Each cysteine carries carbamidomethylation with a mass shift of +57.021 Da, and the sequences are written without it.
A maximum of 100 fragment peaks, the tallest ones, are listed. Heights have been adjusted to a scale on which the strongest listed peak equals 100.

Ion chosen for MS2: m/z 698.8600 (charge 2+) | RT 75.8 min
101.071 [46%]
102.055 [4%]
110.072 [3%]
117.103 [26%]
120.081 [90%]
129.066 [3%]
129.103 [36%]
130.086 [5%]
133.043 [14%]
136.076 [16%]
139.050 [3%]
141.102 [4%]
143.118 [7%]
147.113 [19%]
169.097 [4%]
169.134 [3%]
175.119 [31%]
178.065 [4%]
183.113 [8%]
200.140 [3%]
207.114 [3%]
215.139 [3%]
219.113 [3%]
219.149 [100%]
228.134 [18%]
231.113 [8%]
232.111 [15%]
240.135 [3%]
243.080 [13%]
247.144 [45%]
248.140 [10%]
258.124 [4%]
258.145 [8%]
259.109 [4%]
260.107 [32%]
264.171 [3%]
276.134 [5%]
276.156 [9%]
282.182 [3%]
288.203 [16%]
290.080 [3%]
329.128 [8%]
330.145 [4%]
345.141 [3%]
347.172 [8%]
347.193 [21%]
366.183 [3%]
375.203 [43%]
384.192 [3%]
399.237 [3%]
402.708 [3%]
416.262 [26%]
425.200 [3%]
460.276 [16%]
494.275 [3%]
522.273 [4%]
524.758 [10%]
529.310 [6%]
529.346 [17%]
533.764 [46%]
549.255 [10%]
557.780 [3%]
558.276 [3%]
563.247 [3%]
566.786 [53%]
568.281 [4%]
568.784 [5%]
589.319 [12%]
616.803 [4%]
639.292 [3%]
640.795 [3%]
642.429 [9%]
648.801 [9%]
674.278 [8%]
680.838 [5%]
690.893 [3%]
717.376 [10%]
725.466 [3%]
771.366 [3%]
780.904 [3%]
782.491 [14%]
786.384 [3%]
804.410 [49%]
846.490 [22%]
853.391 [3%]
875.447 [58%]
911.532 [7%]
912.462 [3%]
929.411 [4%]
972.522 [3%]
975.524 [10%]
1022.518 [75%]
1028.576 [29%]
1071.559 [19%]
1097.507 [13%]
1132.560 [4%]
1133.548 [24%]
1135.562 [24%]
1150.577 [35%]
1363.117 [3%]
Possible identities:
* FVQFASQEIAEK (confidence 0.50)
* FVQFASQELAEK (confidence 0.50)
Fragment matches (top candidate): {"immonium Q": 101.071, "immonium E": 102.055, "immonium F": 120.081, "y1-18": 129.103, "y1-17": 130.086, "y1": 147.113, "int(VQ-28)": 200.140, "int(FA)": 219.113, "a2": 219.149, "int(VQ)": 228.134, "b2": 247.144, "int(QF-28)": 248.140, "y2-18": 258.145, "int(QF)": 276.134, "y2": 276.156, "int(SQE)": 345.141, "int(QFA)": 347.172, "y3": 347.193, "b3": 375.203, "y7(2+)": 402.708, "y4": 460.276, "a4": 494.275, "b4": 522.273, "y10-18(2+)": 566.786, "y5": 589.319, "y6": 717.376, "y7": 804.410, "y8": 875.447, "y9": 1022.518, "y10-18": 1132.560, "y10-17": 1133.548, "y10": 1150.577}
Likely interfering peptide: VCCEGM(ox)LIQLR, charge 2, m/z 697.83; its peaks: y1 175.119, b2 260.107, y2 288.203, y3 416.262, y4 529.346, y5 642.429, y7 846.490, y8 975.524, y9 1135.562

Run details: Organism: Homo sapiens. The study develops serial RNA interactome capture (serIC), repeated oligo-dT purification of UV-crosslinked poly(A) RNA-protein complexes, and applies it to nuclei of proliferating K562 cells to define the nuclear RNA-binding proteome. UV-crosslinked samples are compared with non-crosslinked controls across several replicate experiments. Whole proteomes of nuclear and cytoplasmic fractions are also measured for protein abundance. Experimental condition: strain: K562; material: nuclear fraction; extract: total protein; method: nanoLC-MS/MS Q Exactive Plus, data-dependent. The spectra were recorded with HCD fragmentation.